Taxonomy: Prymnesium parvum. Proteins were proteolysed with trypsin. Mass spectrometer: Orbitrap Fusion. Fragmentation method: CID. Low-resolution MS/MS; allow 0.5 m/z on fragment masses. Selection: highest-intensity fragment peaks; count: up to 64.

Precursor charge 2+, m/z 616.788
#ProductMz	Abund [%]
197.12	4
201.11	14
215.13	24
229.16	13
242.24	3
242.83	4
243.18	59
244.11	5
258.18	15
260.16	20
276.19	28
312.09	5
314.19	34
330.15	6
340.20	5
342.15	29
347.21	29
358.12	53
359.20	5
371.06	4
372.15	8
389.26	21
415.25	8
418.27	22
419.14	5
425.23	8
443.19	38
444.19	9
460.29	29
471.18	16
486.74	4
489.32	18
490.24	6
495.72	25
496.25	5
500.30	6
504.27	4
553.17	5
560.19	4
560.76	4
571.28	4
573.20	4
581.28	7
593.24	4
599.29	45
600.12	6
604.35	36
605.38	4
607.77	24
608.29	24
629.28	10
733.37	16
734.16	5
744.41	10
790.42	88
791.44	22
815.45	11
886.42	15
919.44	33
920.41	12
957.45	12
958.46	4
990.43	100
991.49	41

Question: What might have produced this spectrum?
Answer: LEAEGEDAAATR [99%]

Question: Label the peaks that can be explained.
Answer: 990.43 y10, 790.42 y8, 243.18 b2, 991.49 y10 iso1, 443.19 b4, 604.35 y6, 314.19 b3, 919.44 y9, 347.21 y3, 460.29 y9 2+, 276.19 y2, 495.72 y10 2+, 215.13 a2, 607.77 precursor-H2O 2+, 791.44 y8 iso1, 418.27 y4, 489.32 y5, 733.37 y7, 886.42 b9, 258.18 y2-H2O, 920.41 y9 iso1, 957.45 b10, 815.45 b8, 744.41 b7, 629.28 b6, 444.19 b4 iso1, 415.25 a4, 425.23 b4-H2O, 330.15 y3-NH3, 500.30 b5, 490.24 y5 iso1, 419.14 y4 iso1, 605.38 y6 iso1, 958.46 b10 iso1